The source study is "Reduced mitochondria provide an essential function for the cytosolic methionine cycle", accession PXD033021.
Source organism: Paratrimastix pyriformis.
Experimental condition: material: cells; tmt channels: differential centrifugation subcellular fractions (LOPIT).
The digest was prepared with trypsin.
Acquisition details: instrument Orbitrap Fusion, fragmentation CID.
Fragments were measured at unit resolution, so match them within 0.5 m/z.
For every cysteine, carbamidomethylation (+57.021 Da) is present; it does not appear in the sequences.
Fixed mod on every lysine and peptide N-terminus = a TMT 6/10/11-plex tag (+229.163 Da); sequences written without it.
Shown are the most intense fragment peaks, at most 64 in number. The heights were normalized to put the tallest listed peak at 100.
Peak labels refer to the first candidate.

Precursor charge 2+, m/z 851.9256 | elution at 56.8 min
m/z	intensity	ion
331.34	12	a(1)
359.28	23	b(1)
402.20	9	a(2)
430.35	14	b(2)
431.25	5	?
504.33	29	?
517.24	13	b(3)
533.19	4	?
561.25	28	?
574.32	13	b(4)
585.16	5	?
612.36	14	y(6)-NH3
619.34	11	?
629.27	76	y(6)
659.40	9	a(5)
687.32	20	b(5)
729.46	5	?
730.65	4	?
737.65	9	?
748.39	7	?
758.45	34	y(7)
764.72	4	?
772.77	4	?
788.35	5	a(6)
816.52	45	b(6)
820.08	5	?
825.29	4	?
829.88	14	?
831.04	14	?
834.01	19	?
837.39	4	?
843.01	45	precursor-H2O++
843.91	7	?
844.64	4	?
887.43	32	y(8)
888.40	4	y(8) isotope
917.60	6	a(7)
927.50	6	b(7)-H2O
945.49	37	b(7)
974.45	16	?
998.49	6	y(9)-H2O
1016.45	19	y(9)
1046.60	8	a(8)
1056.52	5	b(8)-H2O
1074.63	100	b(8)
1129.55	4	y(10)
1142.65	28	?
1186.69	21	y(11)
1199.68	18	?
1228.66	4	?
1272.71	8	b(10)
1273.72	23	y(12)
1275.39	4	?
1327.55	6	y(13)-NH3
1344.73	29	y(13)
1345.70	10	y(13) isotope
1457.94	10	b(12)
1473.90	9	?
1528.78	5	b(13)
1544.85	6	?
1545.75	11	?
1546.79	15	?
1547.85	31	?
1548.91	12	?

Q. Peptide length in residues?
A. 14 residues in total.

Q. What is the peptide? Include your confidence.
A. EASGLEEEPTGQAR (confident)

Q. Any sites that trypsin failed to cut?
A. No, none.